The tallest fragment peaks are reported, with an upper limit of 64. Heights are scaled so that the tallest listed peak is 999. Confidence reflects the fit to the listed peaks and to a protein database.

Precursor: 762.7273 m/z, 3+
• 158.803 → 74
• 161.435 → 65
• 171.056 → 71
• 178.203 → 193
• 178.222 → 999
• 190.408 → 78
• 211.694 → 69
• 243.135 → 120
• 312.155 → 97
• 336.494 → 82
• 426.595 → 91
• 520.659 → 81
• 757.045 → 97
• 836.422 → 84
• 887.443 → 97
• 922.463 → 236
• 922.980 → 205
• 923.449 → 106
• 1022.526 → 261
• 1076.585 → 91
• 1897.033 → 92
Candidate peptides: {"LESIATTLVSHK[GG]ADVDMVDK": "tentative", "LESIATTLVSHKADVDMVDK[GG]": "doubtful"}
Observed mass: 2285.160 Da
Peaks accounted for (top candidate):
• 158.803 → 74 = ?
• 161.435 → 65 = ?
• 171.056 → 71 = ?
• 178.203 → 193 = ?
• 178.222 → 999 = ?
• 190.408 → 78 = ?
• 211.694 → 69 = ?
• 243.135 → 120 = b_2
• 312.155 → 97 = b_3-H2O
• 336.494 → 82 = ?
• 426.595 → 91 = ?
• 520.659 → 81 = ?
• 757.045 → 97 = precursor-NH3^3+
• 836.422 → 84 = y_14^2+
• 887.443 → 97 = ?
• 922.463 → 236 = y_16^2+
• 922.980 → 205 = ?
• 923.449 → 106 = ?
• 1022.526 → 261 = y_18^2+
• 1076.585 → 91 = ?
• 1897.033 → 92 = ?

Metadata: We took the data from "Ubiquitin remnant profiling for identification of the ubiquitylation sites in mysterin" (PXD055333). Species of origin: Homo sapiens. Protease: trypsin. Note that the data were acquired on Orbitrap Fusion Lumos with HCD fragmentation.